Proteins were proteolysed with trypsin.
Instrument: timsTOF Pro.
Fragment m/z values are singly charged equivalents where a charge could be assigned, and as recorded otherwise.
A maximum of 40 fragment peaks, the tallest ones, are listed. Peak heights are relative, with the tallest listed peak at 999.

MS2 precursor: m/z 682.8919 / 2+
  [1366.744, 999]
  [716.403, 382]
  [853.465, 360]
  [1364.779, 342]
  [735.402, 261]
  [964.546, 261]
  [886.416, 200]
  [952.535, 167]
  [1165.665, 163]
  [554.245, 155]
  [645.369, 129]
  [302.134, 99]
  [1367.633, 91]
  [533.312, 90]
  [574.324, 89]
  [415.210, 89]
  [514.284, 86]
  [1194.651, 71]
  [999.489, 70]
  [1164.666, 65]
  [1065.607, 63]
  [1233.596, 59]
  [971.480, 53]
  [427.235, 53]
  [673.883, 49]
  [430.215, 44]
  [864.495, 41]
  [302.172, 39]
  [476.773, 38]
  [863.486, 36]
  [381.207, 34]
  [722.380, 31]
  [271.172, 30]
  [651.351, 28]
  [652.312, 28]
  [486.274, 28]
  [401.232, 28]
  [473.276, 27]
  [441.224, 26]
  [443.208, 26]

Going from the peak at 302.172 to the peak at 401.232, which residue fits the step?
It works out to 99.060, which fits valine (V) (residue mass 99.068).

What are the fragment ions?
381.207  y3
735.402  y7
863.486  y8
964.546  y9
1164.666  y11
302.172  b3
401.232  b4
574.324  y11-NH3^2+
673.883  precursor-H2O^2+
1364.779  precursor

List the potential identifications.
TVTVTKPTGVSFK
ID confidence: firm